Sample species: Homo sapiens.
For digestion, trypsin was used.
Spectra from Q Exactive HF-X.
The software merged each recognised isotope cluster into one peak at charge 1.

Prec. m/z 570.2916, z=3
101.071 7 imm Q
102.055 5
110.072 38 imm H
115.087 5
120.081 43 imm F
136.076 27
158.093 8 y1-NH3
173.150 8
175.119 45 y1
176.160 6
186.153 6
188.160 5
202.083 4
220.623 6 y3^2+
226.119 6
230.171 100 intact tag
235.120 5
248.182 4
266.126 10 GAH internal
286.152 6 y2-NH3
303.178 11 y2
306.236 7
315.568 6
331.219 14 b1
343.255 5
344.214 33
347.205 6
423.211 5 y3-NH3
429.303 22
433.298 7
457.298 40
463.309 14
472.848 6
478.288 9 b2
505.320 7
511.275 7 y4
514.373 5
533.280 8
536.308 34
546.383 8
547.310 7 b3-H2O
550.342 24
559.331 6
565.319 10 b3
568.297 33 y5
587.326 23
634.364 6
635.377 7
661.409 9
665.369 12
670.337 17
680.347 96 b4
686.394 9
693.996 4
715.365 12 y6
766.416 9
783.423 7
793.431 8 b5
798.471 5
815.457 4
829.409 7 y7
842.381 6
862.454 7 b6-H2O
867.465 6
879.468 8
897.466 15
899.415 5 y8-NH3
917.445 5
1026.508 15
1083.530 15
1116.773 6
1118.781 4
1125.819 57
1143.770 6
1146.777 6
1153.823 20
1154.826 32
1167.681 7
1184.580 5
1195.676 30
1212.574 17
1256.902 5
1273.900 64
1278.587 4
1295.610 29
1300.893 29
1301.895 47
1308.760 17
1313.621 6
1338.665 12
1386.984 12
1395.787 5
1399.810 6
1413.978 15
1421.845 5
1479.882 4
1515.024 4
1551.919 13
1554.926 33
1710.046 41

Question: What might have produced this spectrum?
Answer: {"[TMT6plex]-TFSDISNFGAHQR": "99%"}

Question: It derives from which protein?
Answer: Zinc finger protein 691 (ZNF691, Q5VV52), residues 263 to 275.